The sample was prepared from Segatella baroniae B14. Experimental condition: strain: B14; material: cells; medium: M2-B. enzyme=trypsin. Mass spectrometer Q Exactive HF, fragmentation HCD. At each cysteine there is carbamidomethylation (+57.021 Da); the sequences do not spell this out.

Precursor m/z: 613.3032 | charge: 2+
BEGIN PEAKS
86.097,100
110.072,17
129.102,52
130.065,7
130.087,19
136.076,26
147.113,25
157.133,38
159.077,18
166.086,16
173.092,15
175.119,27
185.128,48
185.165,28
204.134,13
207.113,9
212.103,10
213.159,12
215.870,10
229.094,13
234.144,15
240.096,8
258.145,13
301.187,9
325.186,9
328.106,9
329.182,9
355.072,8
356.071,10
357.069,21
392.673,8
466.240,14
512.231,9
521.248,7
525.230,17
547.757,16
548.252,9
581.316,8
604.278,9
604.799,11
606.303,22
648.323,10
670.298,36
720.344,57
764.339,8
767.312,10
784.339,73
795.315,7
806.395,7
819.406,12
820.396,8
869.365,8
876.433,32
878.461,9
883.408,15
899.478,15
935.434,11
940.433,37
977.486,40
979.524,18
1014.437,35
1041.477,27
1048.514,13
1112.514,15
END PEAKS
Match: IATGVNGM(+15.99)YQR, confident
Monoisotopic mass: 1224.5921 Da; Bond coverage: 8 of 10; Protein's organism: Segatella baroniae
Fragment assignments:
175.12	y1 +R
466.24	y3 +YQ
670.30	y5 +GM(+15.99)
784.34	y6 +N
392.67	y6++
883.41	y7 +V
940.43	y8 +G
1041.48	y9 +T
521.25	y9++
1112.51	y10 +A
185.13	b2 +IA
606.30	y5-CH4SO
720.34	y6-CH4SO
767.31	y6-NH3
819.41	y7-CH4SO
876.43	y8-CH4SO
977.49	y9-CH4SO
1048.51	y10-CH4SO
547.76	y10-H2O++
548.25	y10-NH3++
325.19	b4-H2O
157.13	a2
159.08	int(TG)
173.09	int(AT)
258.15	int(TGV)
329.18	int(ATGV)
86.10	L/I immonium
136.08	Y immonium